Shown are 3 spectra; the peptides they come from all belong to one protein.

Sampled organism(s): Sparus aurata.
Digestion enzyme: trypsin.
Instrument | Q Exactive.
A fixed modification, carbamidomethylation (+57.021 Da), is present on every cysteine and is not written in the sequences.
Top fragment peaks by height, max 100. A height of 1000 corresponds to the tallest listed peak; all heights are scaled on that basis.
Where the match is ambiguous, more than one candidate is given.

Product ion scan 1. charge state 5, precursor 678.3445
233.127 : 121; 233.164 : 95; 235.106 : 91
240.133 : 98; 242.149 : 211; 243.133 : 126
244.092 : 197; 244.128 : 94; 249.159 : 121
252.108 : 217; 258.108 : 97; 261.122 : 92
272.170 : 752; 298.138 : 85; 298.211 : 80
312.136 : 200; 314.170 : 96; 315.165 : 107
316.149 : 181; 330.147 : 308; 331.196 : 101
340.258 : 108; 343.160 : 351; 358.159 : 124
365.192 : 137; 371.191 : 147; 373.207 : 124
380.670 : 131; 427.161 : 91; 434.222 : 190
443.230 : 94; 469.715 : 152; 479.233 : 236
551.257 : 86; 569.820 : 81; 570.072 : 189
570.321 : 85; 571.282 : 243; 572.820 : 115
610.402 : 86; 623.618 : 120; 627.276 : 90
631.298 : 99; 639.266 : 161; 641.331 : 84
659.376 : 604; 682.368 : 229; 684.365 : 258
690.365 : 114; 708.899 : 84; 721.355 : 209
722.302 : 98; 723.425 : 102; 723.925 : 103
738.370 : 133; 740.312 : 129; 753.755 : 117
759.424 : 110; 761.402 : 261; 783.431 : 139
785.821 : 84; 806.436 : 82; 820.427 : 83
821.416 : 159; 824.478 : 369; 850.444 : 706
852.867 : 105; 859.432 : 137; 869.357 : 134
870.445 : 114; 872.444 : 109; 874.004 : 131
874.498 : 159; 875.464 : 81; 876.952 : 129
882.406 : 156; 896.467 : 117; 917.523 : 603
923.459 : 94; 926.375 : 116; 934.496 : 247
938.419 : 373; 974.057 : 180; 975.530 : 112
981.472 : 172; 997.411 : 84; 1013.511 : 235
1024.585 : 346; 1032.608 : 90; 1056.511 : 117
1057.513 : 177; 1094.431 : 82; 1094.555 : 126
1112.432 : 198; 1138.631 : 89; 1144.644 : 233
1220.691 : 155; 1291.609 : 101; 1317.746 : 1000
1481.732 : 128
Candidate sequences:
- GGHLNCTEGADPMTISVTTKPPLNLVLHTGEK, 99%
Ions assigned:
internal-GAD 244.092
b3+ 252.108
internal-EGA 258.108
internal-PMT-H2O 312.136
y3-H2O+ 315.165
y3-NH3+ 316.149
internal-PMT 330.147
internal-TTK 331.196
b4+ 365.192
y4+ 434.222
internal-PMTI 443.230
b5+ 479.233
y5+ 571.282
b6+ 639.266
y12++ 659.376
y6+ 684.365
b7-H2O+ 722.302
y13++ 723.425
y13++ isotope 723.925
b7+ 740.312
y21+++ 759.424
y7+ 783.431
y15++ 824.478
b8+ 869.357
y16++ 874.004
y16++ isotope 874.498
y17++ 917.523
b9+ 926.375
y18++ 974.057
b10+ 997.411
y19++ 1024.585
b11-H2O+ 1094.431
b11+ 1112.432
y21++ 1138.631
y11+ 1220.691
y12+ 1317.746

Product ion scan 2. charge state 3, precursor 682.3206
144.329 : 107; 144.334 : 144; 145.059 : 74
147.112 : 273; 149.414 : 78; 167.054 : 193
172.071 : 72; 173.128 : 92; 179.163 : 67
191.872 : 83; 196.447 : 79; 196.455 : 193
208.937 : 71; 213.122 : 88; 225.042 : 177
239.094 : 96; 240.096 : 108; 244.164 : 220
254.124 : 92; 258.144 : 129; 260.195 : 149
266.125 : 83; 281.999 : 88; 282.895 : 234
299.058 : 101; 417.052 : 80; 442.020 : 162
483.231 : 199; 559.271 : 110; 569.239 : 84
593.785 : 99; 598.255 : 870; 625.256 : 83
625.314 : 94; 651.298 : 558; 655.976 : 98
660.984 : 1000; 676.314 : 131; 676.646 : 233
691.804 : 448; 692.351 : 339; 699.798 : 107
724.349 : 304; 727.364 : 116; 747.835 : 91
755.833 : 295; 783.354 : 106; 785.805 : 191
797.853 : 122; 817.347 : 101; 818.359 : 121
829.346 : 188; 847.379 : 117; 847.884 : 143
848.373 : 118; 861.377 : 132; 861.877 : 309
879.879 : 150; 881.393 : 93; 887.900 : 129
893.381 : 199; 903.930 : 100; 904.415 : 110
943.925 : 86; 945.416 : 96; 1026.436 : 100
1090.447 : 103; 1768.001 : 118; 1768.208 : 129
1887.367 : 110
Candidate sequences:
- RNPDDQRQQEDQM(ox)QLK, 99%
Ions assigned:
y1+ 147.112
b2-NH3+ 254.124
y2+ 260.195
b4+ 483.231
b5+ 598.255
parent-CH4SO+++ 660.984
parent-H2O+++ 676.314
parent-NH3+++ 676.646
b11++ 691.804
y11-CH4SO++ 692.351
y11++ 724.349
b12++ 755.833
b13++ 829.346
y14++ 887.900
b14++ 893.381

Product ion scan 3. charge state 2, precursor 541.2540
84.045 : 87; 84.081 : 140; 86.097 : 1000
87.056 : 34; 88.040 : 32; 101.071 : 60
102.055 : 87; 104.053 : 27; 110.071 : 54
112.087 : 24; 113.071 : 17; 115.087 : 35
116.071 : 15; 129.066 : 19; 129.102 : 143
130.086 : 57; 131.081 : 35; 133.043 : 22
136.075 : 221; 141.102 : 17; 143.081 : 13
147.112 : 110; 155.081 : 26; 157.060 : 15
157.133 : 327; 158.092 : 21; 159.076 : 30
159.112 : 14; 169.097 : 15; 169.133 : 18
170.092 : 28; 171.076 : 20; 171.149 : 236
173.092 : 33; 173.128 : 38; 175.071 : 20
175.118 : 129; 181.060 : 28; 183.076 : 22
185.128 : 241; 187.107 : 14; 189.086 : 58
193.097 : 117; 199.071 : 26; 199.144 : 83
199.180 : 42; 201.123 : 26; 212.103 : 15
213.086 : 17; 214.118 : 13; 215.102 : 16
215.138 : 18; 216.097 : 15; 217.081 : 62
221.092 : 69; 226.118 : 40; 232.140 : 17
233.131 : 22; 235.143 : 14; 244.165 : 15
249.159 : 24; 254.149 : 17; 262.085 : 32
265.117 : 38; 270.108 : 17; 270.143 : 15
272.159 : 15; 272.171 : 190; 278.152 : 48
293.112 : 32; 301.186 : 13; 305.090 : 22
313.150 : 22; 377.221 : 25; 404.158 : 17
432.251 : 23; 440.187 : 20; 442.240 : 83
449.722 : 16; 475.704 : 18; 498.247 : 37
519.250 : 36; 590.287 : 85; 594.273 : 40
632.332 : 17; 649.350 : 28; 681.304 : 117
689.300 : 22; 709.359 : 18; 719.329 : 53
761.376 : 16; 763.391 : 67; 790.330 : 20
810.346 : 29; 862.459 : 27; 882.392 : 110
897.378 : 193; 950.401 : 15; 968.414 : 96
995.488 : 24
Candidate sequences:
- IASESGCVMK, 99%
Ions assigned:
imm E-H2O 84.045
imm K-NH3 84.081
imm L/I 86.097
imm E 102.055
imm M 104.053
y1-H2O+ 129.102
y1-NH3+ 130.086
internal-AS-CO 131.081
imm C(cam) 133.043
y1+ 147.112
a2+ 157.133
internal-AS 159.076
b2+ 185.128
internal-SE-CO 189.086
internal-SE-H2O 199.071
internal-SE 217.081
a3+ 244.165
b3-H2O+ 254.149
b3+ 272.159
y2+ 278.152
internal-SGC 305.090
y3+ 377.221
internal-SGCV 404.158
y8-H2O++ 440.187
y9-H2O++ 475.704
y5+ 594.273
y6+ 681.304
y7+ 810.346
y8+ 897.378
y9-H2O+ 950.401
y9+ 968.414

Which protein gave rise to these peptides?
Uncharacterized LOC115582431 (LOC115582431, A0A671USS1).

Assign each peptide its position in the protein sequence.
GGHLNCTEGADPMTISVTTKPPLNLVLHTGEK (180-211), IASESGCVMK (212-221), RNPDDQRQQEDQMQLK (551-566).

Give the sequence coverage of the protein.
Residue count: 58 covered of 734 total (8%).